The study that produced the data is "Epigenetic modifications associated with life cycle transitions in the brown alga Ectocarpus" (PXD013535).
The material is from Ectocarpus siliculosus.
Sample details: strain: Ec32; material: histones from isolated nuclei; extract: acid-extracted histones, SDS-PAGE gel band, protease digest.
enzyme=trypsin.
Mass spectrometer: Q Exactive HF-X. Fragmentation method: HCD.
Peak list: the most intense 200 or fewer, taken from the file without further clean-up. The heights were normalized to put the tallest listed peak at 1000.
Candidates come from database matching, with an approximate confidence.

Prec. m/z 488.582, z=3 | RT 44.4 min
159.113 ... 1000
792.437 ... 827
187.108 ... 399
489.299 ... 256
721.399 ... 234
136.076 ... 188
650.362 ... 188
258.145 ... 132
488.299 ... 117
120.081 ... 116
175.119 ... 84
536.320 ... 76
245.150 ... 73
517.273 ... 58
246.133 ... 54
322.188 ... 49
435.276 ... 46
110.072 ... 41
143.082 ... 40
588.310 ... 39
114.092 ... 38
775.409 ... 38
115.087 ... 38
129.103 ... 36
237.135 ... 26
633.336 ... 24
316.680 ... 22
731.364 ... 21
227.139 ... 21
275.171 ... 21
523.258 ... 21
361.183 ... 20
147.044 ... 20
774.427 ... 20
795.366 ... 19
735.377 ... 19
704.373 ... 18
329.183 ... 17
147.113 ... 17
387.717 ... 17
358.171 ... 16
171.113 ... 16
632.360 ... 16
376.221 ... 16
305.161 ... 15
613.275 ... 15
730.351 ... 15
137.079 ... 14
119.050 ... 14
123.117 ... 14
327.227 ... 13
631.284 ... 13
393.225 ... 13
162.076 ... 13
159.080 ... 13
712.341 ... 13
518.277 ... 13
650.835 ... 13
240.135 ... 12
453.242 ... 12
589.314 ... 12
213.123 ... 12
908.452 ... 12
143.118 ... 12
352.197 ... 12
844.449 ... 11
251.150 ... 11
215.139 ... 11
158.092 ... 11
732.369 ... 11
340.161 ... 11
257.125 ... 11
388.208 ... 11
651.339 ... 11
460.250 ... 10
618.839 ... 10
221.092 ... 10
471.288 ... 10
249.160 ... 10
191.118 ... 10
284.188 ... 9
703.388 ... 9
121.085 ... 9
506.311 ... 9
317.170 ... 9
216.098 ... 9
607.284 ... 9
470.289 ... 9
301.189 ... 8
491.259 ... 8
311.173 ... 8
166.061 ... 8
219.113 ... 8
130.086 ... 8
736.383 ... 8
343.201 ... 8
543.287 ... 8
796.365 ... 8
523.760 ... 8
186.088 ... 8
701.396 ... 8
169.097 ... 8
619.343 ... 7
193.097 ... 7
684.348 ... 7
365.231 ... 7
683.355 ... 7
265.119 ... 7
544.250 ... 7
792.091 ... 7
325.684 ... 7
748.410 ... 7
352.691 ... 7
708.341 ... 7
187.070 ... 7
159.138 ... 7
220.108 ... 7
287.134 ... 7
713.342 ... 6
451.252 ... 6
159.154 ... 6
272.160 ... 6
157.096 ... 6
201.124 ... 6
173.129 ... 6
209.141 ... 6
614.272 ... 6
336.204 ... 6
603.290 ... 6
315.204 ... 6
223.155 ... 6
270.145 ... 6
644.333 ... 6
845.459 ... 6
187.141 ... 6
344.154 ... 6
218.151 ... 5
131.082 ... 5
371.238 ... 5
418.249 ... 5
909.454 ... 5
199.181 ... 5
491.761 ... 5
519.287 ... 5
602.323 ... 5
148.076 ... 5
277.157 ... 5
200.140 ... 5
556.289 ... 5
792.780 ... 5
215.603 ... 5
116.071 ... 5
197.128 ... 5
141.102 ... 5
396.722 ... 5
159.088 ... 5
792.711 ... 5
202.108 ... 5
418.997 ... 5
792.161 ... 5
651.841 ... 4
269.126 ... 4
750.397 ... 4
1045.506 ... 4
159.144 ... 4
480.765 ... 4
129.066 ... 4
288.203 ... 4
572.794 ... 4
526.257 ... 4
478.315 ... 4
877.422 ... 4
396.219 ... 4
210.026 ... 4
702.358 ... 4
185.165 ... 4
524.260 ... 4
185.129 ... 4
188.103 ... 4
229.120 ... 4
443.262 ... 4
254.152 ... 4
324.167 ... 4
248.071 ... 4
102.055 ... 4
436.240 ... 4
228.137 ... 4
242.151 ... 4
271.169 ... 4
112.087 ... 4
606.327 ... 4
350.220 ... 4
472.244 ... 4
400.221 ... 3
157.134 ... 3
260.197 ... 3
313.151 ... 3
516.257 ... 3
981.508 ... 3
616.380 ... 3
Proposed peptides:
  YGVVHLSTGDM[Oxidation]LR, 90%
Elemental formula: C63H102N18O20S
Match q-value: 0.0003
Neutral mass: 1462.724 Da
Fragment ions: 110.072 -> H immonium; 112.087 -> R-NH3 immonium; 136.076 -> Y immonium; 137.079 -> Y immonium 13C; 158.092 -> y1-NH3; 175.119 -> y1; 193.097 -> a2; 221.092 -> b2; 288.203 -> y2; 371.238 -> y3-CH4SO; 491.259 -> y9-CH4SO^2; 491.761 -> y9-CH4SO^2 13C; 523.258 -> y9^2; 523.760 -> y9^2 13C; 524.260 -> y9^2 13C2; 543.287 -> y5-CH4SO; 556.289 -> b5; 572.794 -> y10^2; 607.284 -> y5; 618.839 -> y12-CH4SO^2; 619.343 -> y12-CH4SO^2 13C; 644.333 -> y6-CH4SO; 650.835 -> y12^2; 651.339 -> y12^2 13C; 651.841 -> y12^2 13C2; 708.341 -> y6; 731.364 -> y7-CH4SO; 732.369 -> p^2; 795.366 -> y7; 796.365 -> y7 13C; 844.449 -> y8-CH4SO; 845.459 -> y8-CH4SO 13C; 908.452 -> y8; 909.454 -> y8 13C; 981.508 -> y9-CH4SO; 1045.506 -> y9